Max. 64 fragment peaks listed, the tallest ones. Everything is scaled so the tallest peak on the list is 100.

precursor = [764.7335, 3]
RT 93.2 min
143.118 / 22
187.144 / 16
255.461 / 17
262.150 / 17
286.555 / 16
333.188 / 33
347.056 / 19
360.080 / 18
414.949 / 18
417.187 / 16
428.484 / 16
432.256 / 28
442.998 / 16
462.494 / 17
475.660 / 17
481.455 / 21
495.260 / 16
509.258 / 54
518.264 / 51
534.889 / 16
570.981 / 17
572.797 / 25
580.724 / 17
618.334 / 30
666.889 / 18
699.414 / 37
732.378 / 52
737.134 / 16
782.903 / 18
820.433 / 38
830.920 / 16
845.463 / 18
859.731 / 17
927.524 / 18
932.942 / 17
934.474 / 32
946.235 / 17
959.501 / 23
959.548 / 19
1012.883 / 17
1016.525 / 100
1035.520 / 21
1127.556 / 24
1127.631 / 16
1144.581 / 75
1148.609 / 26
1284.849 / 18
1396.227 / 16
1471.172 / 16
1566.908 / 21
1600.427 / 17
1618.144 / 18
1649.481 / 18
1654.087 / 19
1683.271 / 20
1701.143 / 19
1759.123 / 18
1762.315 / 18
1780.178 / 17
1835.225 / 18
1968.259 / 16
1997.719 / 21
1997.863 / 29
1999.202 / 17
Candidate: VLGHNGEINTLQGNLNWVASR
Match confidence: almost certain
Formula: C99H158N32O31
Intensity explained: 43%
Cleavages seen: 12 of 20
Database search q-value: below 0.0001
Protein: glutamate synthase (ferredoxin) (CHLRE_12g514050v5, A0A2K3D3L7)
Protein's organism: Chlamydomonas reinhardtii
Order not fixed by the main ion series: V1-I8, S20-R21
Peaks accounted for: 262.150 is y(2), 333.188 is y(3), 432.256 is y(4), 618.334 is y(5), 732.378 is y(6), 845.463 is y(7), 959.501 is y(8), 1016.525 is y(9), 1144.581 is y(10), 572.797 is y(10)^2, 820.433 is b(8), 934.474 is b(9), 1035.520 is b(10), 518.264 is b(10)^2, 1148.609 is b(11), 1127.556 is y(10)-NH3, 509.258 is b(10)-H2O^2

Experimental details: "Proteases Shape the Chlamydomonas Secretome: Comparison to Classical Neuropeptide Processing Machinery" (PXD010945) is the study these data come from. Sample organism: Chlamydomonas reinhardtii. Experimental condition: material: soluble secretome of mating gametes; extract: SDS-PAGE gel slice, tryptic digest. Enzyme: trypsin. The instrument in this experiment was Orbitrap Fusion.